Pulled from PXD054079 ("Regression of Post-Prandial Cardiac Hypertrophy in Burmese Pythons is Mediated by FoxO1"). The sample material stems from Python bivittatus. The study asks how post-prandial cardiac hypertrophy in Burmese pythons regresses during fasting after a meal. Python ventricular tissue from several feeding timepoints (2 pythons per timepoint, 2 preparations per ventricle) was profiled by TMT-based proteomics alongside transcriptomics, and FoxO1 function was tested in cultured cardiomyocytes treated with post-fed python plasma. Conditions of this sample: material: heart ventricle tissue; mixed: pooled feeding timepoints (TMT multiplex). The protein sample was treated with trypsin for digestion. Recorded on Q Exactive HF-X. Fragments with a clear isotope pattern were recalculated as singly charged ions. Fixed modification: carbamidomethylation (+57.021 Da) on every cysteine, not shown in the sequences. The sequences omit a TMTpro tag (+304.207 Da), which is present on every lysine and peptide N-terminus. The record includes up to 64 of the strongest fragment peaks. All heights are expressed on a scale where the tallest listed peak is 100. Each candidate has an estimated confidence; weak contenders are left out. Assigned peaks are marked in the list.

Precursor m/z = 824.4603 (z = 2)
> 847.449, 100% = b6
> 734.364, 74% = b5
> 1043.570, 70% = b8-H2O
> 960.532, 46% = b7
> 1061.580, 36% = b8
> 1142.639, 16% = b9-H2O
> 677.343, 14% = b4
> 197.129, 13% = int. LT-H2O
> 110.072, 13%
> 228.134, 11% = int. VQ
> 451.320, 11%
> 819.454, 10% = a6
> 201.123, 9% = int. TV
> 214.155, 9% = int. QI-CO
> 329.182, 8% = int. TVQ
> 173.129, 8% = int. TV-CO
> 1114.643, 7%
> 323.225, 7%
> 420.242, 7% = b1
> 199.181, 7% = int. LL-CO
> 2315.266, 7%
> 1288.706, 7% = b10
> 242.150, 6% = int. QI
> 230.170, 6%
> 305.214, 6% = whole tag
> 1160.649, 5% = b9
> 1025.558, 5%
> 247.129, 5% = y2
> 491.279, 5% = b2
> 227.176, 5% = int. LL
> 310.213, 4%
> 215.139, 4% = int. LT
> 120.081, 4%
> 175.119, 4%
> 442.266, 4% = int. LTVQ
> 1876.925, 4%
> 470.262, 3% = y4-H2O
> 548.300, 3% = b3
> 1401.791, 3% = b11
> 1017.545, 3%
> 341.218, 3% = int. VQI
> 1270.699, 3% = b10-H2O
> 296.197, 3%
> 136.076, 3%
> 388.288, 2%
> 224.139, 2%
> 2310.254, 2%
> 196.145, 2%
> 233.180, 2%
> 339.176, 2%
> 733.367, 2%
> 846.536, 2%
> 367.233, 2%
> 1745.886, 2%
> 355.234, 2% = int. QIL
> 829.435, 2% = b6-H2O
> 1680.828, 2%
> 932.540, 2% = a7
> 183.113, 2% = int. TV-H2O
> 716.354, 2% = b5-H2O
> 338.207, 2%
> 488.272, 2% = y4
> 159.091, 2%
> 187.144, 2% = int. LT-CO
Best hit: DAGEGLLTVQILD
Conf.: 99%
Elemental formula: C66[13C]7H123N15[15N]2O25
Share of listed intensity explained: 83%
Cleavages seen: 11 of 12
Protein's organism: Python bivittatus
Neutral mass: 1646.906 Da
Cleavage: one end was not made by the enzyme
Order not shown by the fragments: L12-D13